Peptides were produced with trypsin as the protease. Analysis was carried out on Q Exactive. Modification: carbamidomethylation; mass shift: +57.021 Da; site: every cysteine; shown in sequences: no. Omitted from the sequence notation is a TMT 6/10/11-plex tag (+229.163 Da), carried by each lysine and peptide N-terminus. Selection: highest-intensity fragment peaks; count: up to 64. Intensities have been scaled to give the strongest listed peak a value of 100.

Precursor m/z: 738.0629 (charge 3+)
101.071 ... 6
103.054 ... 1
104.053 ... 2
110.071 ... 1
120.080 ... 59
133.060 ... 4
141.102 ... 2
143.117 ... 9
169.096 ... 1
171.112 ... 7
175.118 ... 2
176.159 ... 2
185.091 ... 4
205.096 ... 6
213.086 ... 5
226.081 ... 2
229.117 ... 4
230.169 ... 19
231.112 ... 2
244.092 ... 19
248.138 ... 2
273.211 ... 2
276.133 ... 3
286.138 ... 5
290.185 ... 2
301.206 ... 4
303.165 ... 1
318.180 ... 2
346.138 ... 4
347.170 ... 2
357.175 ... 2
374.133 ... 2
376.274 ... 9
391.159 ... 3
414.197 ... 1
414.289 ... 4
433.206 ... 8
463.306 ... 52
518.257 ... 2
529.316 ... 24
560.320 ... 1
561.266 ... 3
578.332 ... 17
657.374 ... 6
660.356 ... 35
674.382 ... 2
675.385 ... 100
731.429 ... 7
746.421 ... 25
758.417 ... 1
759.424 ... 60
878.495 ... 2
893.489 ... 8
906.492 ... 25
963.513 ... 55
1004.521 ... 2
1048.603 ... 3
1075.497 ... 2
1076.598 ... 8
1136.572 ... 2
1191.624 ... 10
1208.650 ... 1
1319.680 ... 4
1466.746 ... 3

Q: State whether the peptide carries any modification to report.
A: The answer is no.

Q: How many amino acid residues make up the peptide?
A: 16 residues long.

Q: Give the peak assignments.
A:
ion	m/z
y1	376.274
y2	463.306
y3	578.332
y4	675.385
y5	746.421
y6	893.489
y8	1136.572
b1	301.206
b2	414.289
b3	529.316
b4	660.356
b5	759.424
b6	906.492
b7	963.513
b8	1076.598
b9	1191.624
b10	1319.680
b11	1466.746
y3-H2O	560.320
y4-H2O	657.374
y7-NH3	1004.521
a1	273.211
a5	731.429
a6	878.495
a8	1048.603
int(AP-CO)	141.102
int(GI-CO)	143.117
int(AP)	169.096
int(GI)	171.112
int(PD-CO)	185.091
int(FG)	205.096
int(PD)	213.086
int(LD)	229.117
int(DQ)	244.092
int(QF-CO)	248.138
int(QF)	276.133
int(GID)	286.138
int(FGI)	318.180
int(QFA)	347.170
int(IDQ)	357.175
int(DQF)	391.159
int(GIDQ)	414.197
int(FGID)	433.206
Q immonium	101.071
M immonium	104.053
F immonium	120.080
tag ion	230.169

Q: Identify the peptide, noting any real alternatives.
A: ALDMVFGIDQFAPDSK (0.99)

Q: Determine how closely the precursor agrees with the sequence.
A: theoretical_mz=738.0623; error=+0.8 ppm.